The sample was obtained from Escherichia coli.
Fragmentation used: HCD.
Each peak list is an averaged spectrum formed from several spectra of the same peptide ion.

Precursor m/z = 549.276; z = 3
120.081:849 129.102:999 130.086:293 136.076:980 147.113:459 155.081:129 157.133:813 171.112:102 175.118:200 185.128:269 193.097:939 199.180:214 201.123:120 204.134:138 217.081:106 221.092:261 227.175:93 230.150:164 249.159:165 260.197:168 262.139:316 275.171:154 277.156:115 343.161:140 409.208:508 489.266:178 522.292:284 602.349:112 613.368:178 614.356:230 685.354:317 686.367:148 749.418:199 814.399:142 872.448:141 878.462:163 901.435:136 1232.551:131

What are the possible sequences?
ALTKAEMSEYLFDK (very high)

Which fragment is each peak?
120.081 [imm(F)] | 129.102 [y1-H2O] | 130.086 [y1-NH3] | 136.076 [imm(Y)] | 147.113 [y1] | 157.133 [a2] | 185.128 [b2] | 217.081 [internal SE] | 230.150 [internal TK] | 249.159 [internal YL-CO] | 262.139 [y2] | 277.156 [internal YL] | 409.208 [y3] | 522.292 [y4] | 614.356 [b6] | 685.354 [y5] | 686.367 [y5 iso1] | 814.399 [y6] | 901.435 [y7] | 1232.551 [y10]

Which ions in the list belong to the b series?
b2 and b6.

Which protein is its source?
Integration host factor subunit alpha (ihfA, P0A6X7), residues 2 to 15.

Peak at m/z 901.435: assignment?
The annotation at m/z 901.435 is y7, which stands for the last 7 residues (SEYLFDK), charge 1+.

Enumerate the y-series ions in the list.
y1, y2, y3, y4, y5, y6, y7 and y10.